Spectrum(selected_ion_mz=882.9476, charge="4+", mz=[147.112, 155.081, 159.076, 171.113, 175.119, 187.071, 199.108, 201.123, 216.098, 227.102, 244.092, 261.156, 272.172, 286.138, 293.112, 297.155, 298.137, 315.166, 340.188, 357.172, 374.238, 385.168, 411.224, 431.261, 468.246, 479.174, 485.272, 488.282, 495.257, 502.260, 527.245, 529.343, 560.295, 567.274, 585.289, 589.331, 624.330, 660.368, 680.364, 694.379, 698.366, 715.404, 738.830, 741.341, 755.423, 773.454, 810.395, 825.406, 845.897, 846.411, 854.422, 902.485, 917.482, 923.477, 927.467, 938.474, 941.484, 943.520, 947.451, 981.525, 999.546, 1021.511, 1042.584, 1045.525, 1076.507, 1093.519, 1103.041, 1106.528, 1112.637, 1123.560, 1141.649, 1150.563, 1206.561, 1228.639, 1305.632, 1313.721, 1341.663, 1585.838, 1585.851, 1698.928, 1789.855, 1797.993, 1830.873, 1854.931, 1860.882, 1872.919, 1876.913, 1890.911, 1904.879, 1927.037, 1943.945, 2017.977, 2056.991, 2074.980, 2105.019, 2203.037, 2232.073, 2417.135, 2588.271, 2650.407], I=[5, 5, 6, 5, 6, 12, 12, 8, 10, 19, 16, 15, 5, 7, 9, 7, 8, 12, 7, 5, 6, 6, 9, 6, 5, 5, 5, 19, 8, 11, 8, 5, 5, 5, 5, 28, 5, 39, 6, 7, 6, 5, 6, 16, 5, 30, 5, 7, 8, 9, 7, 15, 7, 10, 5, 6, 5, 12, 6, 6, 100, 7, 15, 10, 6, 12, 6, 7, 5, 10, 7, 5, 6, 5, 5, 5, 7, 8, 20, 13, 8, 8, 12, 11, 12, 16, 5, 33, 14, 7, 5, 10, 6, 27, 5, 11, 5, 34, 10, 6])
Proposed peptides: unidentified
Neutral mass: 3527.761 Da

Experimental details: Sample organism: Cricetulus griseus. The study asks why mutant Chinese hamster ovary cells (CHO-MG) take up less polyamine and resist the polyamine synthesis inhibitor MGBG. Label-free membrane proteomics compared four biological replicates each of wild-type CHO and CHO-MG cells, alongside genome sequencing and knockdown or complementation of ATP13A3. Sample conditions: strain: CHO cells; material: cells; extract: membrane fraction. Proteins were digested with trypsin. MS/MS acquired on Q Exactive HF. These are deconvoluted peaks, so an ion of higher charge, the precursor included, can appear at its 1+ m/z.